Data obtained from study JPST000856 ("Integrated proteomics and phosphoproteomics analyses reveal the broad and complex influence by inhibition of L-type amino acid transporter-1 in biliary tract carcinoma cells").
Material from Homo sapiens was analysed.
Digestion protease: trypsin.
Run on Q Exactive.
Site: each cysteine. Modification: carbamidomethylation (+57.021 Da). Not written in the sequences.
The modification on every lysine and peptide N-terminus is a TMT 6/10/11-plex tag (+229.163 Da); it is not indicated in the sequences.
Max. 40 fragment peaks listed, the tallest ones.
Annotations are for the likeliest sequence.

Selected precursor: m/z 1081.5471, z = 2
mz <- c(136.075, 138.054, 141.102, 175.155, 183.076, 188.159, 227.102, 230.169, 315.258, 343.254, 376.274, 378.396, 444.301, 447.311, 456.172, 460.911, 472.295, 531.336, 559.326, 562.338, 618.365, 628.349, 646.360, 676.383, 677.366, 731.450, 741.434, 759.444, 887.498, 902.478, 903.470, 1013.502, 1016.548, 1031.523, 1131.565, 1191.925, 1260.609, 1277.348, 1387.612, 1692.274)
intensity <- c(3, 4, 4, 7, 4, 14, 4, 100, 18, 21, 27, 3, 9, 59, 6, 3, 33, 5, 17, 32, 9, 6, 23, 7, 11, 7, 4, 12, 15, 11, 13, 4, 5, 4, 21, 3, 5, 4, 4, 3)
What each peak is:
m/z 376.274: y(1) +K
m/z 447.311: y(2) +A
m/z 562.338: y(3) +D
m/z 676.383: y(4) +N
m/z 902.478: y(6) +PE
m/z 1031.523: y(7) +E
m/z 343.254: b(1) +I
m/z 472.295: b(2) +E
m/z 559.326: b(3) +S
m/z 646.360: b(4) +S
m/z 759.444: b(5) +L
m/z 887.498: b(6) +Q
m/z 1016.548: b(7) +E
m/z 1131.565: b(8) +D
m/z 1260.609: b(9) +E
m/z 1013.502: y(7)-18
m/z 628.349: b(4)-18
m/z 741.434: b(5)-18
m/z 315.258: a(1)
m/z 444.301: a(2)
m/z 531.336: a(3)
m/z 618.365: a(4)
m/z 731.450: a(5)
m/z 227.102: int. EP
m/z 456.172: int. PEND
m/z 230.169: whole tag
Peptide candidates:
* IESSLQEDEPENDAK, firm, 99%
Chemical formula: C85[13C]8H150N20[15N]2O36
Intensity explained: 85%
Cleavages seen: 13 of 14
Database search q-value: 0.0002
Protein match: Complex I assembly factor TIMMDC1, mitochondrial (TIMMDC1, Q9NPL8)
Stretches of unproven order: P10-E11